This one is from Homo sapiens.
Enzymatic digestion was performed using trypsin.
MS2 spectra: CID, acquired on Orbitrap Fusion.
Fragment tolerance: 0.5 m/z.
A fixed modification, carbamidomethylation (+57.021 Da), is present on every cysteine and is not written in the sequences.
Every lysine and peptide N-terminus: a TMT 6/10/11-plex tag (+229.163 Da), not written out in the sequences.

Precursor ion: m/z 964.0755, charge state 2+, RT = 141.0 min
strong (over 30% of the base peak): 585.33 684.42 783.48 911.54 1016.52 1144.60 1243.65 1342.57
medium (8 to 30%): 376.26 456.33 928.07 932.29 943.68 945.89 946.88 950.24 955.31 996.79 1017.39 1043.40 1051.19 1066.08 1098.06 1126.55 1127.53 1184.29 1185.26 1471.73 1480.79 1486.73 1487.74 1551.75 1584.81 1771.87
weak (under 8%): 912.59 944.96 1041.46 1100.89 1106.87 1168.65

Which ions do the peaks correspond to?
1016.52 is y7, 911.54 is b6, 1243.65 is y9, 684.42 is b4, 783.48 is b5, 585.33 is b3, 1144.60 is y8, 1342.57 is y10, 1471.73 is y11, 1127.53 is y8-17, 1584.81 is y12, 456.33 is b2, 955.31 is parent-18^2, 1017.39 is y7+i, 376.26 is y1, 1480.79 is b11, 1551.75 is b12, 1126.55 is y8-18, 1168.65 is b8, 912.59 is b6+i

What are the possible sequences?
LLEVVQPCLQAAK
Conf.: almost certain

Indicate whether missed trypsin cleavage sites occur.
Missed sites: 0.

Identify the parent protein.
E3 ubiquitin-protein ligase HUWE1 (HUWE1, Q7Z6Z7), residues 1560 to 1572.